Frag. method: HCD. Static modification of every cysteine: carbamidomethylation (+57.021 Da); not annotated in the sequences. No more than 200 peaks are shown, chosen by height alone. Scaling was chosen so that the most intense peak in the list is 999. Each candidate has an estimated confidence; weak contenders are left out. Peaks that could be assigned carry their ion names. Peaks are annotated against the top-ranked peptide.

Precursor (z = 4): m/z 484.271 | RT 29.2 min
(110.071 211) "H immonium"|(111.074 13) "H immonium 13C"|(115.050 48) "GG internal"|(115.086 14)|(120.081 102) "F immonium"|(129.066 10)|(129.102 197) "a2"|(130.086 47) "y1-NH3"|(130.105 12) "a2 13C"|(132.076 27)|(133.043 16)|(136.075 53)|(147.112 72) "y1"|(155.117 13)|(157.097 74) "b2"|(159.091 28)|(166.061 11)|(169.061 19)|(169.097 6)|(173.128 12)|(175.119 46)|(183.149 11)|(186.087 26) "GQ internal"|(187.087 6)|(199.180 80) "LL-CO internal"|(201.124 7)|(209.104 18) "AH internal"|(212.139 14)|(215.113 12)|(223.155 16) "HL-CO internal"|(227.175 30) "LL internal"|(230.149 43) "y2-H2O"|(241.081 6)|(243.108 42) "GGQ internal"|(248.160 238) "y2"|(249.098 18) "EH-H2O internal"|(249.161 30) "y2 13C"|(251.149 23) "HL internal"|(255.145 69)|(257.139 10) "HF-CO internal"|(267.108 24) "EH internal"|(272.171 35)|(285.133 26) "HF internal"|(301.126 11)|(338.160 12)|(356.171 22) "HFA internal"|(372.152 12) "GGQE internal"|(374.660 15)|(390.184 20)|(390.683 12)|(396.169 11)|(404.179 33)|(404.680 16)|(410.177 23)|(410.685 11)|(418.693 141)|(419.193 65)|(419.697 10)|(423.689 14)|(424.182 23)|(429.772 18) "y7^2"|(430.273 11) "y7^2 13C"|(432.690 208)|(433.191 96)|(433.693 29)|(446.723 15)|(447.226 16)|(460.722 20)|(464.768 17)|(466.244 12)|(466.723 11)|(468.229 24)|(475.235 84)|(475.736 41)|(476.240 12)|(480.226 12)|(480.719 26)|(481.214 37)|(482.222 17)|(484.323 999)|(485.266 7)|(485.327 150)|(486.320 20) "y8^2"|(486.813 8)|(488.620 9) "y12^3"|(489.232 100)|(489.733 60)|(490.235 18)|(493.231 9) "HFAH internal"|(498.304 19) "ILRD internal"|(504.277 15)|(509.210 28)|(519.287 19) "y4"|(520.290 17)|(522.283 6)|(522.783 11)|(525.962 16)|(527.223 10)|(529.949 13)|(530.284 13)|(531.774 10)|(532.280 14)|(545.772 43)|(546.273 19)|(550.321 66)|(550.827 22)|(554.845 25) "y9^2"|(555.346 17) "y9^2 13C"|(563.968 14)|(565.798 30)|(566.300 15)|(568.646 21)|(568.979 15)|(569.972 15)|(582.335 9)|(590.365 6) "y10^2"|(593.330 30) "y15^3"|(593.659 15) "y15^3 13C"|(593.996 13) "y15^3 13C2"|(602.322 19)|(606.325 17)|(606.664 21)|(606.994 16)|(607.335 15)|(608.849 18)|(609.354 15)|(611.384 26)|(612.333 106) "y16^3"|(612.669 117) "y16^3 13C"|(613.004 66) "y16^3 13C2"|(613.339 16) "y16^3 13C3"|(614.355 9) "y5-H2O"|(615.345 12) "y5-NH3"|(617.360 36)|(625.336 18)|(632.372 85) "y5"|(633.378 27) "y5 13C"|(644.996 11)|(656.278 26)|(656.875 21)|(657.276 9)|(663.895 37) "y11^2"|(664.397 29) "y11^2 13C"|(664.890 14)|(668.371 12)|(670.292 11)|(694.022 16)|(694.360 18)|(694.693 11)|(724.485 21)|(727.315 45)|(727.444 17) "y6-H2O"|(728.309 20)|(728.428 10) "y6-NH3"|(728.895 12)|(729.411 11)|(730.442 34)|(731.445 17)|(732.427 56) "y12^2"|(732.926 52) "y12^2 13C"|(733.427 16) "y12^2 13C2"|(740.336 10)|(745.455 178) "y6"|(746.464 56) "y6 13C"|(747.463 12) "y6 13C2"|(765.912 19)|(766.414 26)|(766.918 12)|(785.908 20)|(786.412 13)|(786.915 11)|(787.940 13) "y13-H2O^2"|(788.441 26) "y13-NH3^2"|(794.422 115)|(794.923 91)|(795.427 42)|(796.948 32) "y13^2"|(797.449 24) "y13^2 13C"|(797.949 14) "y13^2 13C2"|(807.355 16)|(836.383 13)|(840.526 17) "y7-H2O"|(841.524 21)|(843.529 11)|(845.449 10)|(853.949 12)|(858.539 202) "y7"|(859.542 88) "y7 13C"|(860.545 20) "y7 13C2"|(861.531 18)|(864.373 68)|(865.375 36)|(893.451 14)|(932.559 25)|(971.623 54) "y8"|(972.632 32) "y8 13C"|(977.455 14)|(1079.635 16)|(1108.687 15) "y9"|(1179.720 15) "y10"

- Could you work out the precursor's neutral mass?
  1933.055 Da, the result of (m/z minus 1.00728) times 4.

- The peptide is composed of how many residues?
  It has 17 residues.

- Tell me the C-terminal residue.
  Lysine, i.e. K.

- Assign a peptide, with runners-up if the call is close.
  #1 VGGQEHFAHLLILRDTK (prob. 0.99)

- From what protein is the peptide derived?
  Alpha-1-acid glycoprotein 1 (ORM1, P02763), residues 110 to 126.

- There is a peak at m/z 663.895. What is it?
  At m/z 663.895 the ion is y11^2, which denotes the last 11 residues (FAHLLILRDTK), charge 2+.